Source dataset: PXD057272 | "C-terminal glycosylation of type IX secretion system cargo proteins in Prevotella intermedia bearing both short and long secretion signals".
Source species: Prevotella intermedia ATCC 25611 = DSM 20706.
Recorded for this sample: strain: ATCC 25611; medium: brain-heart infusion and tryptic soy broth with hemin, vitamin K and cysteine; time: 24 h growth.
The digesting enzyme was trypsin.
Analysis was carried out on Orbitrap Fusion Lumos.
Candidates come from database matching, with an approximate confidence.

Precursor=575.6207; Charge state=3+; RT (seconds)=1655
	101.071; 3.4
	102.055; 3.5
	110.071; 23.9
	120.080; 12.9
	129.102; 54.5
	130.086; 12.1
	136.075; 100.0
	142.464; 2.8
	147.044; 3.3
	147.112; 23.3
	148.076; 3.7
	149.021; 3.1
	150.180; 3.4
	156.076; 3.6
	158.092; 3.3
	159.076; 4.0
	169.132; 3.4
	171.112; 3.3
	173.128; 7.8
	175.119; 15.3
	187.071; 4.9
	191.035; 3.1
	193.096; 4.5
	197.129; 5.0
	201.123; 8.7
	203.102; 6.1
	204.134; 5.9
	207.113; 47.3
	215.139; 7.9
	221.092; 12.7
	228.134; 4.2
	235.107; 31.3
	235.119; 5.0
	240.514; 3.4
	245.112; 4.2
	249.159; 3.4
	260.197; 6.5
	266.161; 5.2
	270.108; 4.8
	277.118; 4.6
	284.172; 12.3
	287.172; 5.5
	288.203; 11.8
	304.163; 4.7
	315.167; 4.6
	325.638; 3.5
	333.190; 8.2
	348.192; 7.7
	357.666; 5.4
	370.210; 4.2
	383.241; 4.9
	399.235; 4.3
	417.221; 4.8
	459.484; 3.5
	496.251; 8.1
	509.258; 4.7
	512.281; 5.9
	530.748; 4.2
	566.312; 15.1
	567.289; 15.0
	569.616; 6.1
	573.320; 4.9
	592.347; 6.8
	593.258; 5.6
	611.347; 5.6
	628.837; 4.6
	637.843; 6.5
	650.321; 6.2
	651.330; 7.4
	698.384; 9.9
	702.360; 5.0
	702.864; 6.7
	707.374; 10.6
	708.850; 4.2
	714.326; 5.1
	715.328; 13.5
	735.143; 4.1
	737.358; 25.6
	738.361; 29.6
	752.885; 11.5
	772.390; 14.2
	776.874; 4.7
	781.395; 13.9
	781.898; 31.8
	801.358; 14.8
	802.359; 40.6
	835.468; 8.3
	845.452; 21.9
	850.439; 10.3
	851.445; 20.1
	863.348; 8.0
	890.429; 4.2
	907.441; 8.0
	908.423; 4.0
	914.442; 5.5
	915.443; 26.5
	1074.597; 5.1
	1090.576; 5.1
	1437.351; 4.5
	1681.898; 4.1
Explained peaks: E immonium at 102.055, H immonium at 110.071, F immonium at 120.080, y1-H2O at 129.102, y1-NH3 at 130.086, Y immonium at 136.075, y1 at 147.112, a2 at 193.096, b2 at 221.092, y2-H2O at 266.161, y2 at 284.172, y3 at 383.241, y4 at 512.281, parent-H2O^3 at 569.616, y10^2 at 573.320, y5 at 611.347, y11-H2O^2 at 628.837, y11^2 at 637.843, y6 at 698.384, y12^2 at 702.360, y12^2 isotope at 702.864, y13^2 at 752.885, y14-H2O^2 at 772.390, y14^2 at 781.395, y7 at 845.452, y9 at 1074.597
Possible identities:
  YGTEEATKFSVEVHK	0.99
Modified residues: none | Molecular formula: C77H117N19O26 | Error: -0.8 ppm | Bond coverage: 13 of 14 | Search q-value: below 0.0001 | Precursor neutral mass: 1723.840 Da
Likely also present: AYLSM(ox)AYASR (2+, m/z 574.77): y1 at 175.119, b2 at 235.107, y3 at 333.190, b3 at 348.192, y4 at 496.251, y5 at 567.289, y6 at 714.326, y7 at 801.358, y8 at 914.442